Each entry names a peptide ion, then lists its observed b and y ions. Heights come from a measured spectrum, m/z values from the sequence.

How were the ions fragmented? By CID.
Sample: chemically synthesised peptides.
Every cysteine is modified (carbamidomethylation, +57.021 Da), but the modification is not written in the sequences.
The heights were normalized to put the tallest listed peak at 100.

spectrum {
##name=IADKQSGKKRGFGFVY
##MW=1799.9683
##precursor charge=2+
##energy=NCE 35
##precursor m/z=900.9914
Peak;m/e;norm. int.;ion
1;428.218;2;y3
2;556.309;7;b5
3;556.830;1;b10^2
4;579.825;1;y10^2
5;623.341;2;y11^2
6;632.308;1;y5
7;643.341;3;b6
8;658.875;9;b12^2
9;687.370;8;y12^2
10;689.329;4;y6
11;700.362;3;b7
12;751.417;58;y13^2
13;760.920;19;b14^2
14;808.931;13;y14^2
15;810.454;100;b15^2
16;828.457;7;b8
17;844.449;7;y15^2
18;845.430;12;y7
19;956.552;4;b9
20;973.525;13;y8
21;1101.620;3;y9
22;1112.653;7;b10
23;1158.642;9;y10
24;1169.675;2;b11
25;1245.674;21;y11
26;1316.743;1;b12
27;1373.732;10;y12
}

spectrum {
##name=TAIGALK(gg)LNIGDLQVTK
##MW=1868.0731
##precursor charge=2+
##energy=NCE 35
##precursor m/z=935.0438
Peak;m/e;norm. int.;ion
1;286.176;1;b3
2;343.198;2;b4
3;347.229;10;y3
4;414.235;8;b5
5;441.774;1;b8^2
6;475.287;10;y4
7;498.795;5;b9^2
8;527.319;11;b6
9;550.819;1;y10^2
10;555.338;2;b10^2
11;583.848;8;b11^2
12;588.372;33;y5
13;641.362;6;b12^2
14;671.888;8;y11^2
15;697.904;3;b13^2
16;703.398;15;y6
17;728.430;13;y12^2
18;760.420;85;y7
19;763.949;9;y13^2
20;769.457;40;b7
21;792.459;28;y14^2
22;811.467;11;b15^2
23;849.001;39;y15^2
24;861.991;11;b16^2
25;873.504;29;y8
26;882.541;36;b8
27;884.520;5;y16^2
28;987.547;87;y9
29;996.584;16;b9
30;1100.631;100;y10
31;1109.668;42;b10
32;1166.689;8;b11
33;1281.716;14;b12
34;1342.769;53;y11
35;1394.800;9;b13
36;1455.853;17;y12
37;1522.859;10;b14
38;1526.890;4;y13
39;1583.911;7;y14
40;1621.927;14;b15
41;1722.975;4;b16
}

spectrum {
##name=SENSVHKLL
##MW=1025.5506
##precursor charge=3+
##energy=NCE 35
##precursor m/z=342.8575
Peak;m/e;norm. int.;ion
1;132.102;2;y1
2;217.082;15;b2
3;245.186;3;y2
4;255.674;3;y4^2
5;327.646;6;b6^2
6;331.125;15;b3
7;348.724;3;y6^2
8;373.281;2;y3
9;405.745;100;y7^2
10;418.157;1;b4
11;448.235;4;b8^2
12;470.267;11;y8^2
13;510.340;6;y4
}

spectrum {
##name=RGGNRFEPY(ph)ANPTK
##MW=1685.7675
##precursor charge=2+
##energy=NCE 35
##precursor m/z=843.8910
Peak;m/e;norm. int.;ion
1;345.213;15;y3
2;385.194;7;b4
3;409.207;3;b7^2
4;457.733;3;b8^2
5;459.256;6;y4
6;500.213;3;y8^2
7;530.293;5;y5
8;541.295;11;b5
9;573.747;2;y9^2
10;579.248;2;b9^2
11;614.767;2;b10^2
12;651.798;1;y10^2
13;671.788;51;b11^2
14;688.364;25;b6
15;708.819;10;y11^2
16;720.314;12;b12^2
17;737.330;8;y12^2
18;765.840;8;y13^2
19;770.838;35;b13^2
20;773.323;23;y6
21;817.406;100;b7
22;870.376;74;y7
23;999.418;2;y8
24;1146.487;7;y9
25;1157.489;6;b9
26;1228.526;34;b10
27;1302.588;3;y10
28;1342.569;49;b11
29;1473.652;5;y12
30;1530.674;4;y13
31;1540.669;3;b13
}

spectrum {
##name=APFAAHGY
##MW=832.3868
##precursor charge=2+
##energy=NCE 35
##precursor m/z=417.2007
Peak;m/e;norm. int.;ion
1;169.097;12;b2
2;182.081;10;y1
3;239.103;5;y2
4;298.153;2;b6^2
5;316.166;7;b3
6;326.664;4;b7^2
7;333.156;23;y6^2
8;376.162;3;y3
9;381.682;100;y7^2
10;387.203;8;b4
11;447.199;9;y4
12;458.240;1;b5
13;518.236;18;y5
14;595.299;6;b6
15;652.320;3;b7
16;665.304;41;y6
17;762.357;2;y7
}

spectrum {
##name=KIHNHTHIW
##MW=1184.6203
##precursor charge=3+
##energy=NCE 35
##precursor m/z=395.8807
Peak;m/e;norm. int.;ion
1;205.097;69;y1
2;315.677;9;b5^2
3;318.181;44;y2
4;347.177;6;y5^2
5;379.245;6;b3
6;404.198;16;y6^2
7;434.730;69;b7^2
8;455.240;3;y3
9;472.728;31;y7^2
10;491.272;100;b8^2
11;493.288;6;b4
12;529.270;44;y8^2
13;556.288;9;y4
}

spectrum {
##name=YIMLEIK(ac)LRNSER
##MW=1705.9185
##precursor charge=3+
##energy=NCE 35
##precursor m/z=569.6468
Peak;m/e;norm. int.;ion
1;277.155;10;b2
2;387.714;1;y6^2
3;408.195;3;b3
4;472.767;2;y7^2
5;505.237;3;y4
6;521.279;2;b4
7;529.309;5;y8^2
8;593.831;9;y9^2
9;601.852;4;b9^2
10;650.322;21;b5
11;715.893;100;y11^2
12;772.435;3;y12^2
}

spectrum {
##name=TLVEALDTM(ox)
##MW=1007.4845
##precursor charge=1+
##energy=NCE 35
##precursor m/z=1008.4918
Peak;m/e;norm. int.;ion
1;314.207;2;b3
2;382.128;4;y3
3;443.250;4;b4
4;495.212;15;y4
5;514.287;21;b5
6;566.249;21;y5
7;627.371;54;b6
8;695.292;20;y6
9;742.398;59;b7
10;794.360;15;y7
11;843.446;100;b8
}

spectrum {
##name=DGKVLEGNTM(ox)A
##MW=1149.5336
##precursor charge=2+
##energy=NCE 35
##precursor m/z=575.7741
Peak;m/e;norm. int.;ion
1;237.090;10;y2
2;301.151;10;b3
3;321.676;2;b6^2
4;338.138;20;y3
5;400.219;20;b4
6;452.181;8;y4
7;457.733;8;b9^2
8;489.750;10;y9^2
9;509.202;71;y5
10;513.303;100;b5
11;518.261;25;y10^2
12;531.250;63;b10^2
13;638.245;59;y6
14;642.346;94;b6
15;699.367;22;b7
16;751.329;29;y7
17;813.410;24;b8
18;850.398;16;y8
19;914.458;16;b9
}

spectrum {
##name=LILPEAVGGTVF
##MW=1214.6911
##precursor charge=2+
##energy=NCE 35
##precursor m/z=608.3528
Peak;m/e;norm. int.;ion
1;227.175;8;b2
2;265.155;2;y2
3;340.259;15;b3
4;423.224;1;y4
5;480.245;61;y5
6;566.355;4;b5
7;579.314;12;y6
8;637.392;12;b6
9;650.351;4;y7
10;736.460;100;b7
11;793.482;1;b8
12;876.446;38;y9
13;951.551;3;b10
14;1050.619;9;b11
}

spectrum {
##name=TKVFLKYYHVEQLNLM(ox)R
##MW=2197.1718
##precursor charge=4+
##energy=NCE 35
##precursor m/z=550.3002
Peak;m/e;norm. int.;ion
1;175.119;3;y1
2;218.123;2;y3^2
3;230.150;7;b2
4;239.827;2;b6^3
5;275.144;2;y4^2
6;322.154;10;y2
7;329.218;4;b3
8;331.686;5;y5^2
9;359.237;2;b6^2
10;394.222;5;b9^3
11;395.716;3;y6^2
12;427.245;5;b10^3
13;435.238;33;y3
14;440.768;3;b7^2
15;460.237;2;y7^2
16;470.259;45;b11^3
17;476.287;13;b4
18;494.578;3;y11^3
19;509.771;4;y8^2
20;512.945;46;b12^3
21;522.300;8;b8^2
22;537.277;5;y12^3
23;574.971;2;y13^3
24;578.301;3;y9^2
25;588.654;9;b14^3
26;589.371;25;b5
27;590.829;26;b9^2
28;623.994;6;y14^3
29;626.349;6;b15^3
30;640.364;18;b10^2
31;657.017;46;y15^3
32;659.832;4;y10^2
33;662.365;16;y5
34;675.361;3;b16^3
35;699.715;8;y16^3
36;704.885;23;b11^2
37;717.466;5;b6
38;741.364;17;y11^2
39;768.914;100;b12^2
40;790.424;12;y6
41;805.411;3;y12^2
42;825.456;23;b13^2
43;882.478;15;b14^2
44;919.467;4;y7
45;935.488;1;y14^2
46;939.020;1;b15^2
}

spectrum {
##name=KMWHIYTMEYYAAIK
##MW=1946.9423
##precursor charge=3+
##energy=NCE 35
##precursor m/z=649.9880
Peak;m/e;norm. int.;ion
1;260.143;7;b2
2;283.171;3;y5^2
3;292.144;4;b4^2
4;331.234;12;y3
5;348.686;12;b5^2
6;364.703;3;y6^2
7;402.271;17;y4
8;429.224;5;y7^2
9;430.218;47;b6^2
10;446.222;8;b3
11;480.742;45;b7^2
12;494.744;20;y8^2
13;545.268;13;y9^2
14;546.262;54;b8^2
15;565.334;61;y5
16;583.281;55;b4
17;610.783;87;b9^2
18;626.800;20;y10^2
19;683.342;16;y11^2
20;692.315;33;b10^2
21;696.365;39;b5
22;728.398;97;y6
23;751.871;24;y12^2
24;773.846;22;b11^2
25;809.365;22;b12^2
26;844.884;42;b13^2
27;857.440;100;y7
28;859.428;22;b6
29;901.426;55;b14^2
30;910.431;57;y14^2
31;960.476;18;b7
32;988.481;55;y8
33;1089.529;64;y9
34;1091.516;12;b8
35;1220.559;4;b9
36;1252.592;26;y10
37;1365.676;3;y11
}